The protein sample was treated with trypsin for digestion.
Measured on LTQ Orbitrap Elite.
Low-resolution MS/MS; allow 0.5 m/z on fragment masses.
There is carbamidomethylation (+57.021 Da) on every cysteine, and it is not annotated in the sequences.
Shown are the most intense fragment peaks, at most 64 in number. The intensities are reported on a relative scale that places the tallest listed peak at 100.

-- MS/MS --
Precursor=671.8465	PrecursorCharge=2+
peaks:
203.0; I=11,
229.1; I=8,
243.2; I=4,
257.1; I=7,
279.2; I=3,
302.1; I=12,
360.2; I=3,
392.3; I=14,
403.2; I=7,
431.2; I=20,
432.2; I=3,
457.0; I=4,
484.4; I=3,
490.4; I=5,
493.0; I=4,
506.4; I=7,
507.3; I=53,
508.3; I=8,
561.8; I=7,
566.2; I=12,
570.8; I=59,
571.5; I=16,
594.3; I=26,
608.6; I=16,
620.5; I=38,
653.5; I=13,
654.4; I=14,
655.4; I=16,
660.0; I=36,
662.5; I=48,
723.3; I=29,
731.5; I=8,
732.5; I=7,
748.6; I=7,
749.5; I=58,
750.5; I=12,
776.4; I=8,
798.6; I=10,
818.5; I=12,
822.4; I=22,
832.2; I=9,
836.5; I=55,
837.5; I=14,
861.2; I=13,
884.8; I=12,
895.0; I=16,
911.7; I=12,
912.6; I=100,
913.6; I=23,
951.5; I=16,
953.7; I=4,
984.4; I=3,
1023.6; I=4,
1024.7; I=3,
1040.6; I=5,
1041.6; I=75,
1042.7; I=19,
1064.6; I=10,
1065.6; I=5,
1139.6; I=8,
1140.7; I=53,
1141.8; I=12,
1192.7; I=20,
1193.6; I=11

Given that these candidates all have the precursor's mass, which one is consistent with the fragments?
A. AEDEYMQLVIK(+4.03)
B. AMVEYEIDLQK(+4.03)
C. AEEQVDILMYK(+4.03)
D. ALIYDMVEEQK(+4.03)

B

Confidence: high
Peaks accounted for: 279.2 y2+, 302.1 b3+, 392.3 y3+, 403.2 a4+, 431.2 b4+, 432.2 b4+ 13C, 457.0 y7++, 490.4 y4-NH3+, 507.3 y4+, 508.3 y4+ 13C, 570.8 y9++, 594.3 b5+, 620.5 y5+, 662.5 precursor-H2O++, 723.3 b6+, 731.5 y6-H2O+, 749.5 y6+, 750.5 y6+ 13C, 818.5 b7-H2O+, 836.5 b7+, 837.5 b7+ 13C, 912.6 y7+, 913.6 y7+ 13C, 951.5 b8+, 1023.6 y8-H2O+, 1041.6 y8+, 1042.7 y8+ 13C, 1064.6 b9+, 1065.6 b9+ 13C, 1140.7 y9+, 1141.8 y9+ 13C, 1192.7 b10+, 1193.6 b10+ 13C